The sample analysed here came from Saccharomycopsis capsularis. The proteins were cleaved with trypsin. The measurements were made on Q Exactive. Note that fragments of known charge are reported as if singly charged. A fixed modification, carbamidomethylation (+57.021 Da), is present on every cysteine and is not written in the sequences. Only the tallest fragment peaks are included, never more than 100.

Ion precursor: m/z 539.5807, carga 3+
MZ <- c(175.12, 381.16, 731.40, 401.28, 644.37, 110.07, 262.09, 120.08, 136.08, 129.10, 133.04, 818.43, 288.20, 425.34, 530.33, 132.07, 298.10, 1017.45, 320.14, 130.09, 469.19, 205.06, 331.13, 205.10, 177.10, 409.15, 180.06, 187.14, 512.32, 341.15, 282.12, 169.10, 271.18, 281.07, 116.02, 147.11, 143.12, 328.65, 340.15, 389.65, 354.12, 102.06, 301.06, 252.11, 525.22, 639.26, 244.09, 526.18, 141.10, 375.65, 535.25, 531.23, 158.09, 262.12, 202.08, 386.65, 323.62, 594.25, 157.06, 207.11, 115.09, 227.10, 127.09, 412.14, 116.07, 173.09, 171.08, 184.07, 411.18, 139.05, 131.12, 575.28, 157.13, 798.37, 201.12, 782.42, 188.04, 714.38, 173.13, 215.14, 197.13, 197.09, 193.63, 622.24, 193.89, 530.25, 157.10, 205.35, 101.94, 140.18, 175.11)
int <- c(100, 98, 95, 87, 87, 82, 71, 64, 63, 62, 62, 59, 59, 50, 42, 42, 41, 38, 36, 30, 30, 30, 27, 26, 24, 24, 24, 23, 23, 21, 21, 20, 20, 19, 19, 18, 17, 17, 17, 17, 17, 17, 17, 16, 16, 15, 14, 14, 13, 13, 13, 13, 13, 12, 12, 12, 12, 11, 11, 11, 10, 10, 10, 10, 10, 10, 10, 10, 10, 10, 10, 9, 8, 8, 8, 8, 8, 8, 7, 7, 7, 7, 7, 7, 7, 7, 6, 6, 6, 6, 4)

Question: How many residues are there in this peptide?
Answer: Peptide length = 13 residues.

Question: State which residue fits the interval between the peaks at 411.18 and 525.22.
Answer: The gap is 114.04, which matches asparagine (N), residue mass 114.04.

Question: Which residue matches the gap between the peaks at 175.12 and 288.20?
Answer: Here the gap is 113.08, a match for leucine or isoleucine (L/I) with its residue mass of 113.08.

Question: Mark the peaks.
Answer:
102.06	immonium E
110.07	immonium H
133.04	immonium C(cam)
158.09	y1-17
175.12	y1
197.09	b3-18^2
271.18	y2-17
288.20	y2
320.14	b5^2
401.28	y3
411.18	b3
412.14	internal CHN
512.32	y4-18
525.22	b4
526.18	internal CHNN
530.33	y4
622.24	b5-17
639.26	b5
644.37	y5
714.38	y6-17
731.40	y6
818.43	y7

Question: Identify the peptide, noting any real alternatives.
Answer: ICHNNCSSNELIR
Estimated confidence: firm
Alternatives: -

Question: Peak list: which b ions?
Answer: b3, b4 and b5.

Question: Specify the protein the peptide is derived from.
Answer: Dynamin-related GTPase (DASC09_001610, A0AAV5QE43, Saccharomycopsis crataegensis), residues 479 to 491.